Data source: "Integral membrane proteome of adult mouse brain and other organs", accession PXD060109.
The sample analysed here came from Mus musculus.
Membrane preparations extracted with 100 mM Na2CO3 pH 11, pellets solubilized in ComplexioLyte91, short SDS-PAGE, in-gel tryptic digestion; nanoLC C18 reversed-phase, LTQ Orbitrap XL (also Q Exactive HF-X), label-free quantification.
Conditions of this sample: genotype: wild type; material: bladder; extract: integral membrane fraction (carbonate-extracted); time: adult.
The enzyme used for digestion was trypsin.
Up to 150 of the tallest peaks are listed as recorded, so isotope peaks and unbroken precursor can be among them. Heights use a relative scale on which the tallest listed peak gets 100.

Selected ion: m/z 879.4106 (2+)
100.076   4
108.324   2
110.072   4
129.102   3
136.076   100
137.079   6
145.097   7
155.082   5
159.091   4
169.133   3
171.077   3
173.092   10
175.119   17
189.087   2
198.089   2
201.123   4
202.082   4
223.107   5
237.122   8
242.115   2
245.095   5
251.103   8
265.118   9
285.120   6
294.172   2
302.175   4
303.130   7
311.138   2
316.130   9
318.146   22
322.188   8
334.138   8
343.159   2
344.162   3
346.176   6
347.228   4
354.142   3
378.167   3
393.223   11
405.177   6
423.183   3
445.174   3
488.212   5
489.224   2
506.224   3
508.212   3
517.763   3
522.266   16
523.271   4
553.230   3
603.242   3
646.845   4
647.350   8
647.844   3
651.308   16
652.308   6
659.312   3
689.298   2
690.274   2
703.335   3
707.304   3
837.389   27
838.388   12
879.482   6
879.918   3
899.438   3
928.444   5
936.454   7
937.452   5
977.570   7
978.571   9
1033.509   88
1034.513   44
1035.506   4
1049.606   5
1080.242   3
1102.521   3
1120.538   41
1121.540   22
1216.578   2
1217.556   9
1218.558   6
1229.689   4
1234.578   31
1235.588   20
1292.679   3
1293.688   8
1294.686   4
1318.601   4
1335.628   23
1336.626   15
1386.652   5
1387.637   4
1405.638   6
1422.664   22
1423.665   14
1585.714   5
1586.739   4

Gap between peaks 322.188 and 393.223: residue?
They sit 71.035 apart, and that matches alanine (A) (residue mass 71.037).

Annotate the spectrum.
175.12 is y(1) +R; 322.19 is y(2) +F; 393.22 is y(3) +A; 522.27 is y(4) +E; 651.31 is y(5) +E; 837.39 is y(6) +W; 936.45 is y(7) +V; 1033.51 is y(8) +P; 1120.54 is y(9) +S; 1234.58 is y(10) +N; 1335.63 is y(11) +T; 1422.66 is y(12) +S; 1585.71 is y(13) +Y; 173.09 is b(2) +AT; 423.18 is b(4) +YS; 1102.52 is y(9)-H2O; 1216.58 is y(10)-H2O; 1217.56 is y(10)-NH3; 1318.60 is y(11)-NH3; 659.31 is y(11)-H2O^2+; 1405.64 is y(12)-NH3; 155.08 is b(2)-H2O; 318.15 is b(3)-H2O; 405.18 is b(4)-H2O; 506.22 is b(5)-H2O; 707.30 is b(7)-H2O; 145.10 is a(2); 171.08 is internal ST-H2O; 189.09 is internal ST; 202.08 is internal NS; 223.11 is internal YS-CO; 237.12 is internal TY-CO; 251.10 is internal YS; 265.12 is internal TY; 285.12 is internal STN-H2O; 303.13 is internal STN; 316.13 is internal WE; 136.08 is immonium Y; 159.09 is immonium W; 137.08 is immonium Y 13C; 523.27 is y(4) 13C; 652.31 is y(5) 13C; 838.39 is y(6) 13C; 937.45 is y(7) 13C; 1034.51 is y(8) 13C; 1121.54 is y(9) 13C; 1218.56 is y(10)-NH3 13C; 1235.59 is y(10) 13C; 1336.63 is y(11) 13C; 1423.67 is y(12) 13C

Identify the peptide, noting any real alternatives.
ATYSTNSPVWEEAFR
Certainty: 99%

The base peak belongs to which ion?
The signal at m/z 136.076 is annotated immonium Y: the immonium ion of tyrosine.

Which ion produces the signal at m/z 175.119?
mz=175.119; ion=y(1); description=the last residue (R), charge 1+